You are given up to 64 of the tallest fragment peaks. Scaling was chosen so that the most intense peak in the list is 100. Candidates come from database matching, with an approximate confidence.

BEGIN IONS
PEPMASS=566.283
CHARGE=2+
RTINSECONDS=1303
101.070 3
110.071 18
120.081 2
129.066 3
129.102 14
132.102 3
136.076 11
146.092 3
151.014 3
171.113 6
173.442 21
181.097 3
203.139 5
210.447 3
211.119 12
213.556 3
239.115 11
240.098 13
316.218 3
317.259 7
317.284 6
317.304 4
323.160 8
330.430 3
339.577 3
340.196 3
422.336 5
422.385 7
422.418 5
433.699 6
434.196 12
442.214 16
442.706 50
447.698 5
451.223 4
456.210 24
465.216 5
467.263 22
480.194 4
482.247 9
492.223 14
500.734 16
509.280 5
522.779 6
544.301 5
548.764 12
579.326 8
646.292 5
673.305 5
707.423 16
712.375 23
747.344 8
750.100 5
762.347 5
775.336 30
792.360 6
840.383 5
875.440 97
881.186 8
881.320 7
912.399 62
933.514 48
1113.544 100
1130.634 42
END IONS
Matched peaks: y1 132.102 | y2 203.139 | y3 340.196 | y6 712.375 | y7 875.440 | b6 792.360 | b7^2 465.216 | b8^2 500.734 | b2-H2O 239.115 | b2-NH3 240.098 | b5-NH3 646.292 | b5-H2O^2 323.160 | b6-NH3 775.336 | b7-NH3 912.399 | b7-H2O^2 456.210 | b8-NH3^2 492.223 | a1 101.070 | imm H 110.071 | imm Y 136.076
Call: QQYSREHAL, probability 0.99
Mods: none; Chemical formula: C48H74N16O16; Calculated monoisotopic mass: 1130.5469 Da; Intensity explained: 40%; Backbone bonds with an ion: 5 of 8; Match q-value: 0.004; Residues whose order the peaks leave open: S4-E6

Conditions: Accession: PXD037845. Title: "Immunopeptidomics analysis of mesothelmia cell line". Species sampled: Homo sapiens. Digestion enzyme: none used. Acquisition was done on Orbitrap Fusion.